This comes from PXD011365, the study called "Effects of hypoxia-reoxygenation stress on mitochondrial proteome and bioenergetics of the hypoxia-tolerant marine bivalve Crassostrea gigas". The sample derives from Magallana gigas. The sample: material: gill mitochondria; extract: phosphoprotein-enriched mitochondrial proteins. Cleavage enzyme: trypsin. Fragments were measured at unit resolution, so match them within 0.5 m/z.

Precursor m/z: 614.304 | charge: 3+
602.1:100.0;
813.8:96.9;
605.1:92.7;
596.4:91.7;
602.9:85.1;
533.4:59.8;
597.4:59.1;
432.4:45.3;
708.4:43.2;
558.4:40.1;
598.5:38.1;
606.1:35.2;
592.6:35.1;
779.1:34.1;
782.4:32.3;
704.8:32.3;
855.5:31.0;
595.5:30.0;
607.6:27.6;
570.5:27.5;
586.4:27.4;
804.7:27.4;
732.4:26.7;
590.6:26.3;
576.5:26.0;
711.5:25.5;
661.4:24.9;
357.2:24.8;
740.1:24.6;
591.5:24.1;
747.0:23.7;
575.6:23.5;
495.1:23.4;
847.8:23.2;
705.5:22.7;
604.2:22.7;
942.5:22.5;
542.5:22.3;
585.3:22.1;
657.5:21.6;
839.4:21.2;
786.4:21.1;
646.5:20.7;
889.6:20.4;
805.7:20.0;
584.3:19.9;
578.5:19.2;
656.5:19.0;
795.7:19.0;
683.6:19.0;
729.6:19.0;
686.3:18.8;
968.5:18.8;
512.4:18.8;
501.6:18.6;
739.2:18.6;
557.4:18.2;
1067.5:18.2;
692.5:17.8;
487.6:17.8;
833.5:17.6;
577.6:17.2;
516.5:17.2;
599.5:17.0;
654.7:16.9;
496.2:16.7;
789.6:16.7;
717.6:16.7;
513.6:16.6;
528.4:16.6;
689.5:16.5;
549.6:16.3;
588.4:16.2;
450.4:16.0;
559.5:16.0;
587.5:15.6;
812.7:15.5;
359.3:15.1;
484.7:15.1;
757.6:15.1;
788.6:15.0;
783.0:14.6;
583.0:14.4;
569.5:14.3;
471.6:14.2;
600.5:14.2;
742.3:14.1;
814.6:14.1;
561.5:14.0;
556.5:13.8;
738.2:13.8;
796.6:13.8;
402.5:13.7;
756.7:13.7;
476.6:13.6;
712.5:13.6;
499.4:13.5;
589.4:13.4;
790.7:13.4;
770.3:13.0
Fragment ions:
- y5, 533.4
- y10^2, 575.6
- b5, 605.1
- b5+i, 606.1
- y6, 661.4
- b12^2 or y12-18^2, 683.6
- b13^2, 740.1
- y14^2, 813.8
- b7, 839.4
- y8, 889.6
- b9, 1067.5
Sequence: VDQDFSFIDIQGLESK
Certainty: 95%
Next best: none
PTMs: none | Molecular formula: C82H125N19O29 | Share of listed intensity explained: 17% | Cleavages seen: 9 of 15 | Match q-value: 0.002